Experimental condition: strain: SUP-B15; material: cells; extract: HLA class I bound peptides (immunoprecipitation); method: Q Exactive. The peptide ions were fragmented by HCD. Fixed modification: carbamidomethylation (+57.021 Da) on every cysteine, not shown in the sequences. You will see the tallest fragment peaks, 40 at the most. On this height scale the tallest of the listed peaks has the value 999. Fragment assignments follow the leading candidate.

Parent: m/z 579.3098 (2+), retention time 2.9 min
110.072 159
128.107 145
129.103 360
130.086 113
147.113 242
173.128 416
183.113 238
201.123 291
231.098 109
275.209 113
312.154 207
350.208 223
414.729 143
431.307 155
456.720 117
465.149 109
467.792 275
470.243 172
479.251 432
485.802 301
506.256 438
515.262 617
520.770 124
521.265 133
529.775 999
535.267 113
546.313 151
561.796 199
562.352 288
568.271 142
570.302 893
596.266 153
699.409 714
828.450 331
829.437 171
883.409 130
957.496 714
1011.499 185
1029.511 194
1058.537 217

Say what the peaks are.
- y1, 147.113
- y2, 275.209
- y3, 431.307
- y4, 562.352
- y5, 699.409
- y5++, 350.208
- y6, 828.450
- y6++, 414.729
- y7, 957.496
- y7++, 479.251
- y8, 1058.537
- y8++, 529.775
- b2, 201.123
- b5, 596.266
- b7, 883.409
- b8, 1011.499
- b8++, 506.256
- y1-H2O, 129.103
- y1-NH3, 130.086
- y7-H2O++, 470.243
- y8-H2O++, 520.770
- y8-NH3++, 521.265
- b2-H2O, 183.113
- b3-H2O, 312.154
- a2, 173.128
- a5, 568.271
- precursor-H2O++, 570.302
- int(TE), 231.098
- immonium H, 110.072

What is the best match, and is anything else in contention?
VTEEHMRKK, probability 0.99

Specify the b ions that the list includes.
b2, b5, b7 and b8.

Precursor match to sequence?
With a calculated m/z of 579.3084, the error comes to +2.4 ppm.